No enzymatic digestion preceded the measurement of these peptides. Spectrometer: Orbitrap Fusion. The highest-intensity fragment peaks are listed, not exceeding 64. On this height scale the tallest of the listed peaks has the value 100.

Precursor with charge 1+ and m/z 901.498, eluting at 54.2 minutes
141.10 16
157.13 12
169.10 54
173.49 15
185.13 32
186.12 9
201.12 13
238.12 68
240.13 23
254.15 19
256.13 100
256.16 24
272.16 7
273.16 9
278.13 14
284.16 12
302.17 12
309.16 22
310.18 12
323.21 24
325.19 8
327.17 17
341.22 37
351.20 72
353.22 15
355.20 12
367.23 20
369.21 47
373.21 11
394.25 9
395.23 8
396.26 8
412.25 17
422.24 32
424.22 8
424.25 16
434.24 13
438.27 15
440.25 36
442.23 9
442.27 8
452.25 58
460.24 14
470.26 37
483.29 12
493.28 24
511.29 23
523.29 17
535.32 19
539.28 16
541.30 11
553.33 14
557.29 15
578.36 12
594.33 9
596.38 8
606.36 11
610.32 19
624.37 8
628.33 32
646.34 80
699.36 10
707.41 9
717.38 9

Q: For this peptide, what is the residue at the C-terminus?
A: Residue: alanine (A).

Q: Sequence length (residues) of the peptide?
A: It has 10 residues.

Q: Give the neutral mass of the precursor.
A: The neutral mass is 900.491 Da, from (m/z − 1.00728) × 1.

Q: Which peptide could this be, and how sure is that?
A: ALAPASLTSA
Assignment confidence: 0.99
Not ruled out: none found

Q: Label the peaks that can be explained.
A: internal-PAS at 256.13, y7 at 646.34, internal-PAS-H2O at 238.12, internal-PASL at 369.21, internal-PASLT at 470.26, b2 at 185.13, y7-H2O at 628.33, b6-H2O at 493.28, b3 at 256.16, internal-APA at 240.13, b6 at 511.29, internal-ASL-H2O at 254.15, internal-APAS at 327.17, b5 at 424.25, b4 at 353.22, internal-PASLTS at 557.29, y5-H2O at 460.24, y3 at 278.13, internal-SLT-H2O at 284.16, internal-SLT at 302.17, a2 at 157.13, a6 at 483.29, y4-H2O at 373.21, b7-H2O at 606.36, y8-H2O at 699.36, y8 at 717.38, b8-H2O at 707.41, b7 at 624.37, a7 at 596.38, a5 at 396.26, internal-ASL at 272.16